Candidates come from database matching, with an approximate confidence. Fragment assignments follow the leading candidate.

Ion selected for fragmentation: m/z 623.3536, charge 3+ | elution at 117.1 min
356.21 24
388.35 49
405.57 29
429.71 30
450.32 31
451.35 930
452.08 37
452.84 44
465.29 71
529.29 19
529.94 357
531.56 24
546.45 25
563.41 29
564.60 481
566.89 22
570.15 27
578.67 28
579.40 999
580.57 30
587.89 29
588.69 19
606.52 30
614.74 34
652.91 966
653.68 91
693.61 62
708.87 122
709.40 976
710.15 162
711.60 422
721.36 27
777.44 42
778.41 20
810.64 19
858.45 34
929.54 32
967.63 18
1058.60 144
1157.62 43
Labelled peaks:
m/z 451.35: y1 +K(tmtpro)
m/z 564.60: y2 +L
m/z 711.60: y3 +F
m/z 810.64: y4 +V
m/z 858.45: b4
m/z 929.54: b5 +A
m/z 465.29: b5(2+)
m/z 1058.60: b6 +E
m/z 529.94: b6(2+)
m/z 1157.62: b7 +V
m/z 652.91: b8(2+) +F
m/z 709.40: b9(2+) +L
m/z 546.45: y2-18
m/z 579.40: y7(2+) or b7(2+)
Candidates:
  (tmtpro)-YNEFAEVFLK(tmtpro) (0.99)
Theoretical neutral mass: 1867.0377 Da | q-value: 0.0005 | From protein: Importin-7 (Ipo7, Q9EPL8) | Taxon: Mus musculus | Termini: one end was not made by the enzyme

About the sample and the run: Sample organism: Mus musculus. The protease here was trypsin. Acquisition details: instrument Orbitrap Eclipse, fragmentation CID. Low-resolution MS/MS; allow 0.5 m/z on fragment masses.